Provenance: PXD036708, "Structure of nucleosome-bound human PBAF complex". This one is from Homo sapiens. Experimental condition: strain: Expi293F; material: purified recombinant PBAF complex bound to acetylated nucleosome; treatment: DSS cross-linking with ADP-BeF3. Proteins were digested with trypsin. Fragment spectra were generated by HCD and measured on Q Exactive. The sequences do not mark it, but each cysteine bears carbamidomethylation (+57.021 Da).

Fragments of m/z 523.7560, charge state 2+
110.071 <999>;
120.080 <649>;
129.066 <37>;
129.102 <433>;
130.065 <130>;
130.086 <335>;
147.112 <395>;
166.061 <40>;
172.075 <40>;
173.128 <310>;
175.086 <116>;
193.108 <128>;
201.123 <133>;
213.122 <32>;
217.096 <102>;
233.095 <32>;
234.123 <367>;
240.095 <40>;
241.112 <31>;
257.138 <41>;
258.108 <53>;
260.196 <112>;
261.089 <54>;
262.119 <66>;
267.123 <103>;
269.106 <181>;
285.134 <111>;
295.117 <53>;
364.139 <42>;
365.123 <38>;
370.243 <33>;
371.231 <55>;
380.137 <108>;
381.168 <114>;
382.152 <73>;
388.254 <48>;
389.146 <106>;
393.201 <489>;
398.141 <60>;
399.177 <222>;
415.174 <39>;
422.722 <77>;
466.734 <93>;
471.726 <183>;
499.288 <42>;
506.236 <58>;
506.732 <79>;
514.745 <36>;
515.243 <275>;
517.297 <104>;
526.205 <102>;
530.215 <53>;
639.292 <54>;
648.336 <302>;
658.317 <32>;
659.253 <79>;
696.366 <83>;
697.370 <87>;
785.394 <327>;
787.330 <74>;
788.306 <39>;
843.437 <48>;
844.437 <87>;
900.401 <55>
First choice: NFHMEQLK (99%)
Mods: none; Chemical formula: C46H71N13O13S; Calculated monoisotopic mass: 1045.5015 Da; Explained intensity: 73%; Backbone bonds with an ion: 7 of 7; Protein match: SWI/SNF complex subunit SMARCC1 (SMARCC1, Q92922); Location: 941-948; Species: Homo sapiens; Order not shown by the fragments: none
Marked peaks:
110.071 <999> (imm. H);
120.080 <649> (imm. F);
129.066 <37> (?);
129.102 <433> (y1-18);
130.065 <130> (?);
130.086 <335> (y1-17);
147.112 <395> (y1);
166.061 <40> (?);
172.075 <40> (?);
173.128 <310> (?);
175.086 <116> (?);
193.108 <128> (?);
201.123 <133> (?);
213.122 <32> (?);
217.096 <102> (?);
233.095 <32> (internal ME-28);
234.123 <367> (a2);
240.095 <40> (internal EQ-18);
241.112 <31> (internal HM-28);
257.138 <41> (internal FH-28);
258.108 <53> (internal EQ);
260.196 <112> (y2);
261.089 <54> (internal ME);
262.119 <66> (b2);
267.123 <103> (?);
269.106 <181> (internal HM);
285.134 <111> (internal FH);
295.117 <53> (?);
364.139 <42> (?);
365.123 <38> (?);
370.243 <33> (y3-18);
371.231 <55> (y3-17);
380.137 <108> (?);
381.168 <114> (b3-18);
382.152 <73> (b3-17);
388.254 <48> (y3);
389.146 <106> (internal MEQ);
393.201 <489> (y6^2+);
398.141 <60> (?);
399.177 <222> (b3);
415.174 <39> (?);
422.722 <77> (?);
466.734 <93> (y7^2+);
471.726 <183> (?);
499.288 <42> (y4-18);
506.236 <58> (?);
506.732 <79> (?);
514.745 <36> (?);
515.243 <275> (p-17^2+);
517.297 <104> (y4);
526.205 <102> (internal HMEQ);
530.215 <53> (b4);
639.292 <54> (?);
648.336 <302> (y5);
658.317 <32> (?);
659.253 <79> (b5);
696.366 <83> (?);
697.370 <87> (?);
785.394 <327> (y6);
787.330 <74> (?);
788.306 <39> (?);
843.437 <48> (?);
844.437 <87> (?);
900.401 <55> (b7)